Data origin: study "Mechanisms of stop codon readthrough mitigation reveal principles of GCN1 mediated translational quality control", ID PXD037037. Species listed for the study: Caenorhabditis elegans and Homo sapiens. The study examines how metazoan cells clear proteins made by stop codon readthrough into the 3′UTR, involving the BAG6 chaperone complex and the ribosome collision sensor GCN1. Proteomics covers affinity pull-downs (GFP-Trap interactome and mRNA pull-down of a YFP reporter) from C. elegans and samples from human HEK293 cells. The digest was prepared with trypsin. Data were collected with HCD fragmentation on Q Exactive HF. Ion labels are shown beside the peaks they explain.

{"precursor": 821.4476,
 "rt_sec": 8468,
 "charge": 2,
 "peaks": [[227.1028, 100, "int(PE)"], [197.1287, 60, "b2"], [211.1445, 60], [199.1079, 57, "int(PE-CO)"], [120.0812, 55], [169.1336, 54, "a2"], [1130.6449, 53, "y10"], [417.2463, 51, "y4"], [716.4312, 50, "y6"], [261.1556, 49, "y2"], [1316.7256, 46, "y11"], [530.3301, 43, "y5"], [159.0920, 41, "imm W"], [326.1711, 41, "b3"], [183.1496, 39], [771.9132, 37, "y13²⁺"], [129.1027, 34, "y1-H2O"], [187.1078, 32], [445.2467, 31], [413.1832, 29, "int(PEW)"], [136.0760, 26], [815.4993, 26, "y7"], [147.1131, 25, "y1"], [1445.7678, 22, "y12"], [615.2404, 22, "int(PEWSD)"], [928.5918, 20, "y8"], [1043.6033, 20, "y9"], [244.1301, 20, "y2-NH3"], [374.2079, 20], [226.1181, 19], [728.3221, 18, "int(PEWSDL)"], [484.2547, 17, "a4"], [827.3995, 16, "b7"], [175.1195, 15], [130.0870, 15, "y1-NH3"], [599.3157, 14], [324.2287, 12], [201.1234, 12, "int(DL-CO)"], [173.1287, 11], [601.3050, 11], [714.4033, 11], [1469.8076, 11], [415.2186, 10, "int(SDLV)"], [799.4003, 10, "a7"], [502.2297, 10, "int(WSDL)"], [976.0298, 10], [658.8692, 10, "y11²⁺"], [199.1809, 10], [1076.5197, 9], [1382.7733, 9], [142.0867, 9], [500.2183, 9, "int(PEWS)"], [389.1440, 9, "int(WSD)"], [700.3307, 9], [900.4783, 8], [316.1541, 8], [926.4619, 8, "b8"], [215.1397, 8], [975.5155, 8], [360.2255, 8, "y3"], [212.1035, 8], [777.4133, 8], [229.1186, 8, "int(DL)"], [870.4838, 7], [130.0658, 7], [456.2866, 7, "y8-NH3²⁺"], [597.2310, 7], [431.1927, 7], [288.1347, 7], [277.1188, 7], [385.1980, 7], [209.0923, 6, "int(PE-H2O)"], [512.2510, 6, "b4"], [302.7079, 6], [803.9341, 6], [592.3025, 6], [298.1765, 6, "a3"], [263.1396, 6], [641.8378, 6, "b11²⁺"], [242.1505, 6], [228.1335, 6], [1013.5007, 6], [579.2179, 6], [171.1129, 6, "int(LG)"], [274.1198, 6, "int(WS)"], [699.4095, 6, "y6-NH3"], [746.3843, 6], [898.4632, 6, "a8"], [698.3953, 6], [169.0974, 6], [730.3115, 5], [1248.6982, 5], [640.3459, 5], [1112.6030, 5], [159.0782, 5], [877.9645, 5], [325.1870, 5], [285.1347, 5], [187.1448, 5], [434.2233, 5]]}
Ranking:
- VPEWSDLVK(cm)LGVNK	likely
Observed mass: 1640.881 Da